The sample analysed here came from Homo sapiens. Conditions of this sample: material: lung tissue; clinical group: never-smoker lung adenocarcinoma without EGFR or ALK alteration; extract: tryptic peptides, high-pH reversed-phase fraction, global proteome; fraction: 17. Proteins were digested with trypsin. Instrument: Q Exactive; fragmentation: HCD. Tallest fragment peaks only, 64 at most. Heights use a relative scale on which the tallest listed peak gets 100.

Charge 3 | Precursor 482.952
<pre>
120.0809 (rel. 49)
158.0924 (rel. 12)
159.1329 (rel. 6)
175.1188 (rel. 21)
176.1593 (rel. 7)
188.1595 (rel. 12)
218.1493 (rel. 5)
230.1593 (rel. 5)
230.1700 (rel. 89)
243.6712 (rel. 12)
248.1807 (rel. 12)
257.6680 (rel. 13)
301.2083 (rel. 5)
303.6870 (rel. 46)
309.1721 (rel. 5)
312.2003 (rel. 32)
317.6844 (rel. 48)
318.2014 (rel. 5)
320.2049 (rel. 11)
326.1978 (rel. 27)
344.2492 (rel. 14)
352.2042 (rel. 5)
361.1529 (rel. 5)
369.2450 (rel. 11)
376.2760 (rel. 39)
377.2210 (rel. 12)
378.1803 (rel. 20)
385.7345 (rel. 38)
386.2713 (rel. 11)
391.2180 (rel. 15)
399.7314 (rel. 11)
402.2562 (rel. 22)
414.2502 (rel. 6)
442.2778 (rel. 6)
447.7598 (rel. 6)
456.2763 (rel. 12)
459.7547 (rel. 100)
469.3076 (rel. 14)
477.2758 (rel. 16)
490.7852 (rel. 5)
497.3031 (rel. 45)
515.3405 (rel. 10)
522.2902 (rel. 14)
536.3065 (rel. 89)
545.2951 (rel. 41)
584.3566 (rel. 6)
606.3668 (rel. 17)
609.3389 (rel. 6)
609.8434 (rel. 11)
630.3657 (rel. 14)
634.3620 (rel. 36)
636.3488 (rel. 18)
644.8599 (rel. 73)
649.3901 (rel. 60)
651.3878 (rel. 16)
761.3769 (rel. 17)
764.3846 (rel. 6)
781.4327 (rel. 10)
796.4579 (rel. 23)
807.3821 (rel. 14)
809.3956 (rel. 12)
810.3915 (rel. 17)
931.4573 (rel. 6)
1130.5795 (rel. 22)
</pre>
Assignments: imm F at 120.0809, cleaved tag at 230.1700, b2(2+) at 257.6680, b3-NH3(2+) at 317.6844, b3(2+) at 326.1978, y1 at 376.2760, b1 at 386.2713, b4-NH3(2+) at 391.2180, b4(2+) at 399.7314, b5-NH3(2+) at 447.7598, b5(2+) at 456.2763, precursor-NH3(3+) at 477.2758, b2-NH3 at 497.3031, y2 at 536.3065, b3-NH3 at 634.3620, y3 at 649.3901, b3 at 651.3878, b4-NH3 at 781.4327, y4 at 796.4579
Candidate: [TMT6plex]-RQHFLC[Carbamidomethyl]K[TMT6plex]
Probability correct: 99%
Modifications: a TMT 6/10/11-plex tag on the N-terminus, carbamidomethylation on C6 and a TMT 6/10/11-plex tag on K7 | Calculated mass: 1445.8331 Da | Matched intensity: 45% | Backbone bonds with an ion: 6 of 6 | Source protein: Regenerating islet-derived protein 4 (REG4, Q9BYZ8) | Observed mass: 1445.834 Da